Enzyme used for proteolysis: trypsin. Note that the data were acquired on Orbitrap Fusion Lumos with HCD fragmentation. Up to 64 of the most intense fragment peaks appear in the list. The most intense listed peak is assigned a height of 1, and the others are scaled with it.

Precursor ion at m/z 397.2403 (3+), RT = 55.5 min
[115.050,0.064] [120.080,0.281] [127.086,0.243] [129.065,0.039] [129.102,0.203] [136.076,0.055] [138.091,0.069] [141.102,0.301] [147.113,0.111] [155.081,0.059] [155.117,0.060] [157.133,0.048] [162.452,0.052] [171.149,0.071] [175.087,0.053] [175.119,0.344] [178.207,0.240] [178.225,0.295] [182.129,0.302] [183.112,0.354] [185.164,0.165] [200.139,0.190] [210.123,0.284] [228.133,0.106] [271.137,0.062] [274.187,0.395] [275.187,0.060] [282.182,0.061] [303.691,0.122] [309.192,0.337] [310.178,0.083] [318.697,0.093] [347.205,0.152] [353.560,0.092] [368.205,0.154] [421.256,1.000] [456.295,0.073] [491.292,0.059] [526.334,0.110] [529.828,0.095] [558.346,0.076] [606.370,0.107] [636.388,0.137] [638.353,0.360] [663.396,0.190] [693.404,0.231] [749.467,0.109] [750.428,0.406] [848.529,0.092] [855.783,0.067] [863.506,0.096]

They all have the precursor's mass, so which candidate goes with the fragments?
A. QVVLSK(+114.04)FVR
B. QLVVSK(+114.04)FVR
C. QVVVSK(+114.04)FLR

Pick A, QVVLSK(+114.04)FVR. Number of matched b and y ions: 7 for A, 5 for B and 3 for C.

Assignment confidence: very strong, 99%
Assigned peaks:
- 120.080: imm F
- 175.119: y1
- 200.139: a2
- 210.123: b2-H2O
- 228.133: b2
- 274.187: y2
- 309.192: b3-H2O
- 310.178: b3-NH3
- 421.256: y3
- 663.396: y4
- 750.428: y5
- 863.506: y6